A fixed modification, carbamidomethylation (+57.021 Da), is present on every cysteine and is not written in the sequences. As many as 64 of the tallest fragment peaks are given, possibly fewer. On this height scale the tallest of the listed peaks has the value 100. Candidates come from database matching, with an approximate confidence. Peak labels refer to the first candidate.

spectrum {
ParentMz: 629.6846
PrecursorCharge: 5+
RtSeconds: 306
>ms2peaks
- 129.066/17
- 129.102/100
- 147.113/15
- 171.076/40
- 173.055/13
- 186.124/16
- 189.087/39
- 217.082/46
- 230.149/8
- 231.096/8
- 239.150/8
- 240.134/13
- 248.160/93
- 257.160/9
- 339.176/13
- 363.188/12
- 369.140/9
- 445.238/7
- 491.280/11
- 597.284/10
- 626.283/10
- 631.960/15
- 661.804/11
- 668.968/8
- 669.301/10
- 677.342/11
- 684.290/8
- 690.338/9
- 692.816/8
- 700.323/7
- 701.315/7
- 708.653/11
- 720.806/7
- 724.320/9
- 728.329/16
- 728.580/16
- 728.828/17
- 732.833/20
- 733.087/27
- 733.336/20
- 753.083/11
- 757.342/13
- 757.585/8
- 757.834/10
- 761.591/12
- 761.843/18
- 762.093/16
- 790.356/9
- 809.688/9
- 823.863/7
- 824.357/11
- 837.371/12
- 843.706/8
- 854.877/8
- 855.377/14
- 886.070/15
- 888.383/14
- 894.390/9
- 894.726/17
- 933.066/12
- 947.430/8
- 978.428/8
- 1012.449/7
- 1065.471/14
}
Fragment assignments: 129.102: y1-18, 147.113: y1, 189.087: a2, 217.082: b2, 230.149: y2-18, 248.160: y2, 339.176: y6^2, 363.188: y3, 445.238: int. SQKT, 491.280: y4, 597.284: y11^2, 626.283: precursor-17^5, 631.960: y17^3, 661.804: y12^2, 677.342: y6, 700.323: b7-18, 701.315: b7-17, 708.653: y19^3, 790.356: y14^2, 809.688: y22^3, 854.877: y15^2, 855.377: y15^2 iso1, 886.070: y24^3, 947.430: y17^2, 978.428: y9, 1065.471: y10
Peptide: TDGSQKTESSTEGKEQEEKSGEDGEKDTK (99%)
PTMs: none
Mass error: +0.1 ppm
Share of listed intensity explained: 51%
From protein: Matrin-3 (MATR3, P43243)
Residues: 612-640
Organism: Homo sapiens
Precursor neutral mass: 3143.387 Da
Stretches of unproven order: T1-D2, G3-Q5, K6-T7, E8-S10, T11-E12, G13-K14, Q16-E17, G21-D23, G24-E25

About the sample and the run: The biological material was derived from Homo sapiens. Experimental condition: clinical group: histologically normal; time: fetal; material: testis; extract: basic reversed-phase peptide fractionation; method: basic reversed-phase fractionation, LTQ Orbitrap Elite; fraction: 19. Protease for the digest: trypsin. How were the ions fragmented? By HCD.